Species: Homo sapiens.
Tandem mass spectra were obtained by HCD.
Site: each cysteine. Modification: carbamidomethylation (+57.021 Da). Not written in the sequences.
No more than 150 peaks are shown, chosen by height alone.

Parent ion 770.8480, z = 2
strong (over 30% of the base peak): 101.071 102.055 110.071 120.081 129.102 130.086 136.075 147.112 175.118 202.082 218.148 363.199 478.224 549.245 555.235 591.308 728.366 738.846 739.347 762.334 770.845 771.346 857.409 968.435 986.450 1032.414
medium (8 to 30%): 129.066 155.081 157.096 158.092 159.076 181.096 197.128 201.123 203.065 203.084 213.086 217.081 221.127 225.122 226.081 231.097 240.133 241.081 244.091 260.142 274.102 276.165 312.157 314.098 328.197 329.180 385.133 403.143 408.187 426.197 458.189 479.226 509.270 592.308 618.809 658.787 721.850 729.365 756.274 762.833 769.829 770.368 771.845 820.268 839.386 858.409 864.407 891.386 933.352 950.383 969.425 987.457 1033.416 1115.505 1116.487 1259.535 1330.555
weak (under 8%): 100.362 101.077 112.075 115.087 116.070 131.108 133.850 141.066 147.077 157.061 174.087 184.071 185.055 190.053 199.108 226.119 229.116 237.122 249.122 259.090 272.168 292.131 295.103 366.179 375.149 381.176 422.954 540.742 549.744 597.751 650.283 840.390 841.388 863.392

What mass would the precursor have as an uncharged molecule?
Taking the proton mass 1.00728 off the m/z and then multiplying by 2 gives 1539.681 Da.

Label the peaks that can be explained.
175.118 y1 +R, 276.165 y2 +T, 363.199 y3 +S, 478.224 y4 +D, 591.308 y5 +L, 728.366 y6 +H, 857.409 y7 +E, 986.450 y8 +E, 658.787 y11(2+) +SNE, 225.122 b2 +[Gln->pyro-Glu]-QL, 312.157 b3 +S, 426.197 b4 +N, 555.235 b5 +E, 950.383 b8 +EEH, 158.092 y1-17, 968.435 y8-18, 969.425 y8-17, 549.245 y9-18(2+), 408.187 b4-18, 933.352 b8-17, 197.128 a2, 762.334 p-17(2+), 770.845 p(2+), 174.087 internal SN-28, 184.071 internal SN-18, 185.055 internal DS-18, 201.123 internal LS, 202.082 internal SN, 203.065 internal DS, 226.081 internal NE-18, 229.116 internal LD, 231.097 internal EE-28, 241.081 internal EE-18, 244.091 internal NE, 259.090 internal EE, 366.179 internal HLD, 101.071 Imm-Q, 102.055 Imm-E, 110.071 Imm-H, 203.084 internal SN iso1, 479.226 y4 iso1, 549.744 y9-18(2+) iso1, 592.308 y5 iso1, 729.365 y6 iso1, 762.833 p-17(2+) iso1, 771.346 p(2+) iso1, 771.845 p(2+) iso2, 858.409 y7 iso1, 987.457 y8 iso1

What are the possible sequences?
[Gln->pyro-Glu]-QLSNEEEHLDSTR [99%]

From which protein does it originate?
Rab GTPase-binding effector protein 1 (RABEP1, Q15276), residues 360 to 372.

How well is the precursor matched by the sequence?
Compared with the calculated m/z (770.8473), the error amounts to +0.9 ppm.